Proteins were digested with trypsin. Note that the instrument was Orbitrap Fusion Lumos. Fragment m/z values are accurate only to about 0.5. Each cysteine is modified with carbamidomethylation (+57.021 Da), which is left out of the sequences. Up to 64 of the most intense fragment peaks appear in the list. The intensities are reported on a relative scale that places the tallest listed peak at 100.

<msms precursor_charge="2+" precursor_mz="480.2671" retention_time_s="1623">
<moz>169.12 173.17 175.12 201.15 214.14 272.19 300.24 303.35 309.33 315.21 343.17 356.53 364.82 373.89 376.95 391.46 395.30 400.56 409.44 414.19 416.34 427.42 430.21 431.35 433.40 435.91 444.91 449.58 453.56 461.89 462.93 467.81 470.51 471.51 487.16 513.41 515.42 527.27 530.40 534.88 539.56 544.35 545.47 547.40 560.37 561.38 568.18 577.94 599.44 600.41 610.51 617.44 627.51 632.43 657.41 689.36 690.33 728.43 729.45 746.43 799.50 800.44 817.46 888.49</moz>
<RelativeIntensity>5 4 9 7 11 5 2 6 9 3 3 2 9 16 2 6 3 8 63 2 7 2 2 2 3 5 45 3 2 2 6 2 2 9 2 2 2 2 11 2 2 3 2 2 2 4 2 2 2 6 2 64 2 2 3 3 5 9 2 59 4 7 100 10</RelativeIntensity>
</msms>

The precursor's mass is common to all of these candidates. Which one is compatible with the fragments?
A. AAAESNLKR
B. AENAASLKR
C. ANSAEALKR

The answer is A, AAAESNLKR.

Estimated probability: 0.99
Labelled peaks: {"y1": 175.12, "b3": 214.14, "y2": 303.35, "y5²⁺": 309.33, "a4": 315.21, "b4": 343.17, "y6-H2O²⁺": 364.82, "y6²⁺": 373.89, "y7²⁺": 409.44, "y3": 416.34, "b5": 430.21, "y8²⁺": 444.91, "parent-H2O²⁺": 471.51, "y4-NH3": 513.41, "y4": 530.40, "b6": 544.35, "b6 iso1": 545.47, "y5-NH3": 600.41, "y5": 617.44, "b7": 657.41, "y6-H2O": 728.43, "y6": 746.43, "y7-H2O": 799.50, "y7-NH3": 800.44, "y7": 817.46, "y8": 888.49}